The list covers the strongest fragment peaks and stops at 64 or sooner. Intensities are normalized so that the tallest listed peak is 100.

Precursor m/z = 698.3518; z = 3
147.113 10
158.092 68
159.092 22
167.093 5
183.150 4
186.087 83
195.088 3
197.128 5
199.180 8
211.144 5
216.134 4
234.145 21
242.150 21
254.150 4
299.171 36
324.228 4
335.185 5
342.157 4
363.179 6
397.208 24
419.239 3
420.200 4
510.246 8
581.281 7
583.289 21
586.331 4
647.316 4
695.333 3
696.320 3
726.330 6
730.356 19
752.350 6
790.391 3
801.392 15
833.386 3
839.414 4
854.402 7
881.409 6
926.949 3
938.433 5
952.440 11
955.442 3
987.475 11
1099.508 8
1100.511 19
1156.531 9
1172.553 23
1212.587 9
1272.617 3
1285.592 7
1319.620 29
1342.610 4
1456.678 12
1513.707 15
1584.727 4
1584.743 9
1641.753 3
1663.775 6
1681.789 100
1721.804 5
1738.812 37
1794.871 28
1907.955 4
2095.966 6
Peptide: unidentified
Precursor neutral mass: 2092.034 Da

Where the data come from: The biological material was derived from Flavobacterium johnsoniae. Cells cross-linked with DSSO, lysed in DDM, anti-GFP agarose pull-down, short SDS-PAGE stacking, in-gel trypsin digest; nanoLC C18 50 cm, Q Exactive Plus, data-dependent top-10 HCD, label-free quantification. The sample: strain: CJ1827 (streptomycin-resistant derivative of ATCC 17061); material: cell lysate; medium: Casitone Yeast Extract (CYE); extract: anti-GFP co-immunoprecipitation after DSSO cross-linking. The peptides come from proteins digested with trypsin. Measurements were performed with Q Exactive Plus as the instrument. The software merged each recognised isotope cluster into one peak at charge 1.